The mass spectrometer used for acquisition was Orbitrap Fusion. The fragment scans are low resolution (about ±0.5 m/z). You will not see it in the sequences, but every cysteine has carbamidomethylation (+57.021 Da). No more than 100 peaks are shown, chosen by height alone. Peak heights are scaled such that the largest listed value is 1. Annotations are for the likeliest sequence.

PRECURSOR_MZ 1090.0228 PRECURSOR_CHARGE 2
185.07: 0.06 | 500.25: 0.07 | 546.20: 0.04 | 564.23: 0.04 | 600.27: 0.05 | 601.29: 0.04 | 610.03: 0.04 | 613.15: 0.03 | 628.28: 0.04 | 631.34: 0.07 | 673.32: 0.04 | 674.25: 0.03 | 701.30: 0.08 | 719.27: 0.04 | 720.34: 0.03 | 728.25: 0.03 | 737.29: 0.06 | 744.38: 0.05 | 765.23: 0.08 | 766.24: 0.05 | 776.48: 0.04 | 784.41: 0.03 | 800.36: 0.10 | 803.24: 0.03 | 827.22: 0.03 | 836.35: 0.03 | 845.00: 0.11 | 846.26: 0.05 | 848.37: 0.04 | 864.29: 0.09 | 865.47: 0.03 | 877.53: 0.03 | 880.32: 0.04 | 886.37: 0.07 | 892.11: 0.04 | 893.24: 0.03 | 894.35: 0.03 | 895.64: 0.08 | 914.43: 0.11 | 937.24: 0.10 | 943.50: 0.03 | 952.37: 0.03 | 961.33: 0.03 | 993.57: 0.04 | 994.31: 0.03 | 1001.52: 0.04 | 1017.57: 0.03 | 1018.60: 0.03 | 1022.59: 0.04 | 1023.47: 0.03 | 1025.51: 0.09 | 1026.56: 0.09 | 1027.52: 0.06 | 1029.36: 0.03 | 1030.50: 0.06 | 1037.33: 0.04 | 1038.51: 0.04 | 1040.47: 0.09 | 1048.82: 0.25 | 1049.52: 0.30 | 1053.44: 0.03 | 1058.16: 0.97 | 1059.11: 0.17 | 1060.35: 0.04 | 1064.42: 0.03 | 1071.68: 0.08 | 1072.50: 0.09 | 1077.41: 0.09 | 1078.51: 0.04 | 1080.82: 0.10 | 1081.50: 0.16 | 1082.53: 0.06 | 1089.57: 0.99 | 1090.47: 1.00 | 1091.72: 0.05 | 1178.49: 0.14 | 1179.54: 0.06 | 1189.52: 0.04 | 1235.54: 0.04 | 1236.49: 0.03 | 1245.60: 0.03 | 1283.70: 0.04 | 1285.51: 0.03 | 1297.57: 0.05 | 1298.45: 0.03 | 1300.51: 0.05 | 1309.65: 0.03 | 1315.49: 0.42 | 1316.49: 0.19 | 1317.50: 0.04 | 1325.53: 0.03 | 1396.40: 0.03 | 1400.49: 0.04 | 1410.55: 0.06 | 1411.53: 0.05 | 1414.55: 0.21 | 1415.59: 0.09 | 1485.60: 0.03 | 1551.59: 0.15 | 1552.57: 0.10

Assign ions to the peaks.
185.07 [y1 +R[Label:13C(6)15N(4)]], 500.25 [y5], 744.38 [y7 +IM], 914.43 [y9 +GL], 1077.41 [y10 +Y], 1178.49 [y11 +T], 1315.49 [y12 +H], 1414.55 [y13 +V], 1551.59 [y14 +H], 845.00 [y15²⁺ +H], 895.64 [y16²⁺ +T], 1025.51 [y18²⁺ +LM[Oxidation]], 628.28 [b5], 765.23 [b6 +H], 864.29 [b7 +V], 613.15 [y6-H2O], 1297.57 [y12-H2O], 846.26 [b7-H2O], 737.29 [a6], 1080.82 [prec-H2O²⁺], 766.24 [b6 13C], 865.47 [b7 13C], 1078.51 [y10 13C], 1179.54 [y11 13C], 1316.49 [y12 13C], 1415.59 [y13 13C], 1552.57 [y14 13C]

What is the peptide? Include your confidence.
ELM[Oxidation]THHVHTYGLIMGGSNR[Label:13C(6)15N(4)]
Posterior probability: 0.99

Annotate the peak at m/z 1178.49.
m/z 1178.49 is due to y11, that is, the last 11 residues (TYGLIMGGSNR), charge 1+.

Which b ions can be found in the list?
b5, b6 and b7.

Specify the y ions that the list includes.
y1, y5, y7, y9, y10, y11, y12, y13, y14, y15, y16 and y18.

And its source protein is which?
ATP-dependent RNA helicase DDX18 (DDX18, Q9NVP1), residues 273 to 291.